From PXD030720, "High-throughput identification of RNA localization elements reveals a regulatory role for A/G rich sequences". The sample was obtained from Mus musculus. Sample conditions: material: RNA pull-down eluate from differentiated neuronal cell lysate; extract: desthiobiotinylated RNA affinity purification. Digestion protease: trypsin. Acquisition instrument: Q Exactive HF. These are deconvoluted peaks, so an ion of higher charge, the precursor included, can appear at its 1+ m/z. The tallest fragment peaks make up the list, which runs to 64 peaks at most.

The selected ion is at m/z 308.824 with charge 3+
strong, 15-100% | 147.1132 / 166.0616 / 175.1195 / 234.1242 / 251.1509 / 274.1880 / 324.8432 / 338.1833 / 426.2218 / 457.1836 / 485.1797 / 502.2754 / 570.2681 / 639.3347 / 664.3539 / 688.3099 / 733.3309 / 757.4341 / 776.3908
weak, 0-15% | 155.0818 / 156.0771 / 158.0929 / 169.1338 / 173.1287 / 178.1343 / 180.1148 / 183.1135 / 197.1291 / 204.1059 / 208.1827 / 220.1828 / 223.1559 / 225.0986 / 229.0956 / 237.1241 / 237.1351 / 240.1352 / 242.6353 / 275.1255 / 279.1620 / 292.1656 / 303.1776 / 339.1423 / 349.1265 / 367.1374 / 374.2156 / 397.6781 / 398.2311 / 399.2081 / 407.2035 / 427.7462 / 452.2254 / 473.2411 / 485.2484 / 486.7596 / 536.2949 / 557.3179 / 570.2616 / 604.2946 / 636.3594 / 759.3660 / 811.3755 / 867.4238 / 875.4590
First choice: LHSNYYK, 85%; else another sequence or form, 15%
Calculated monoisotopic mass: 923.4501 Da
Explained intensity: 26%
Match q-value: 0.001
Protein: Ubiquinol-cytochrome c reductase complex assembly factor 2 (Uqcc2, Q9CQY6)
Residues: 63-69
Observed mass: 923.450 Da
Order taken from the database: none
Labelled peaks: [(147.1132, "y(1)"), (223.1559, "a(2)"), (237.1241, "y(3)++"), (251.1509, "b(2)"), (292.1656, "y(2)-H2O"), (338.1833, "b(3)"), (339.1423, "internal-HSN"), (397.6781, "y(6)-NH3++"), (452.2254, "b(4)"), (473.2411, "y(3)"), (570.2616, "y(4)-NH3"), (811.3755, "y(6)")]